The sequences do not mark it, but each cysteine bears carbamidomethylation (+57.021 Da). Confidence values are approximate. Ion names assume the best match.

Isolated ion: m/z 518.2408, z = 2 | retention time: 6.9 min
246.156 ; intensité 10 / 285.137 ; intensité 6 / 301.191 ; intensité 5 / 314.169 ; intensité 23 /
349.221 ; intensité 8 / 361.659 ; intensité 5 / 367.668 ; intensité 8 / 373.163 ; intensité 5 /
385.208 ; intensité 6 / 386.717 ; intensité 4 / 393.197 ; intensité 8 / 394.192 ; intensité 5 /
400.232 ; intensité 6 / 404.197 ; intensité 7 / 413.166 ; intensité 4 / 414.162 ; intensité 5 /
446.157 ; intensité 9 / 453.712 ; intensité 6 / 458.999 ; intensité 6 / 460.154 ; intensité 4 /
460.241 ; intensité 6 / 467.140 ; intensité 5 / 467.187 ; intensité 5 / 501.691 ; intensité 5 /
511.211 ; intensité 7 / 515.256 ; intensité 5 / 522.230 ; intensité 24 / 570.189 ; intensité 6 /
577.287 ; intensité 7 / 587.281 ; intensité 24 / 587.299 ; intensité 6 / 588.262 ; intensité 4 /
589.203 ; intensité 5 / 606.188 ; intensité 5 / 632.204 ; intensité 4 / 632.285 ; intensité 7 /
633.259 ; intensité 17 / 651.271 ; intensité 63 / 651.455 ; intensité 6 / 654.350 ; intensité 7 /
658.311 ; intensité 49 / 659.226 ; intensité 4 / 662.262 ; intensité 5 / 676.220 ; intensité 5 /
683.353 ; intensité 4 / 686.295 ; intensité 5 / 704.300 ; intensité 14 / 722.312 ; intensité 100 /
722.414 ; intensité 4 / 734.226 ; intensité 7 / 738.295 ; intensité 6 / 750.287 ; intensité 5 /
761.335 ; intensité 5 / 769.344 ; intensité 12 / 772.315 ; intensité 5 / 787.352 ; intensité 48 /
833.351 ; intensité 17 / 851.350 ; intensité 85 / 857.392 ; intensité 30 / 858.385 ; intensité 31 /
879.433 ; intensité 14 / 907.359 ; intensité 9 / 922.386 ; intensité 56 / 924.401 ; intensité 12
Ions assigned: 722.312 y6; 851.350 y7; 651.271 y5; 922.386 y8; 658.311 y6-CH4SO; 787.352 y7-CH4SO; 858.385 y8-CH4SO; 522.230 y4; 314.169 b3; 633.259 y5-H2O; 833.351 y7-H2O; 704.300 y6-H2O; 246.156 y2; 393.197 y3; 385.208 b4; 772.315 b7-H2O; 361.659 y6++
Candidates, best first: {"LAEAEEM(ox)AR": 0.99}
Mods: oxidation on M7
Theoretical neutral mass: 1034.4703 Da
Precursor mass error: -3.1 ppm
Matched intensity: 63%
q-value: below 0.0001

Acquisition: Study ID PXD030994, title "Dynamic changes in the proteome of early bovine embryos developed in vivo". Taxonomy: Bos taurus. The digest was prepared with trypsin. Acquired on timsTOF Pro.